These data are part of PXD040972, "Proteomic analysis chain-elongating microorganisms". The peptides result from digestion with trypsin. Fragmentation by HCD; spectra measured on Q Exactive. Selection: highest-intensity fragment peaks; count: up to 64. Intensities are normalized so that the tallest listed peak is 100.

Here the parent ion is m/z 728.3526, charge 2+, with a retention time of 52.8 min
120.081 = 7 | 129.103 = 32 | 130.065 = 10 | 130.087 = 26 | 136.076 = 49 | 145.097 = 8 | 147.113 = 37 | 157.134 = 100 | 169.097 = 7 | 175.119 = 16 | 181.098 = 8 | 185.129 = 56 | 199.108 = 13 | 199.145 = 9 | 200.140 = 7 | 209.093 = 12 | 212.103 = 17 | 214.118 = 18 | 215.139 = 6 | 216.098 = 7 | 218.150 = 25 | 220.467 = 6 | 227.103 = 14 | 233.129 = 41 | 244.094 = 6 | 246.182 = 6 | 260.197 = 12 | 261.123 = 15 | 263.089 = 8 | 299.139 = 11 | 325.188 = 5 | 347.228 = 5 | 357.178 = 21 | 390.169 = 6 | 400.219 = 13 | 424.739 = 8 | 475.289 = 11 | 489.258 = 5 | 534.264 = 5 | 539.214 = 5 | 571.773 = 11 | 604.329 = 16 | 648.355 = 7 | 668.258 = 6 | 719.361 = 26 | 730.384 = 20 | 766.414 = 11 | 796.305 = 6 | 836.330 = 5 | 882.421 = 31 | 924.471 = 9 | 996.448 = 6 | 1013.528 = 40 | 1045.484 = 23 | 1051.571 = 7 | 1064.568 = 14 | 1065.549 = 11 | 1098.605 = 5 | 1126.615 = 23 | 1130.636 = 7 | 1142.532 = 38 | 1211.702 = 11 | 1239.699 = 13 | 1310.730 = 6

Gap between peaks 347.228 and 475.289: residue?
The residue mass of glutamine (Q) is 128.059, which matches the gap of 128.061.

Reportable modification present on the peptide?
No, none to report.

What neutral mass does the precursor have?
1454.691 Da, obtained as 2 × (m/z − 1.00728).

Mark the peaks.
mz,ion
129.103,y1-H2O
130.087,y1-NH3
136.076,imm Y
147.113,y1
157.134,a2
185.129,b2
199.108,internal-EP-CO
209.093,internal-EP-H2O
227.103,internal-EP
233.129,internal-PY-CO
246.182,y2
261.123,internal-PY
347.228,y3
390.169,internal-EPY
475.289,y4
539.214,internal-PYYD
571.773,y9²⁺
604.329,y5
668.258,internal-PYYDE
719.361,y6
882.421,y7
1045.484,y8
1142.532,y9

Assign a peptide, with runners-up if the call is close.
  ALEPYYDEQTVK	near certain

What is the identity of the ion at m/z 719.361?
m/z 719.361 is identified as y6, representing the last 6 residues (DEQTVK), charge 1+.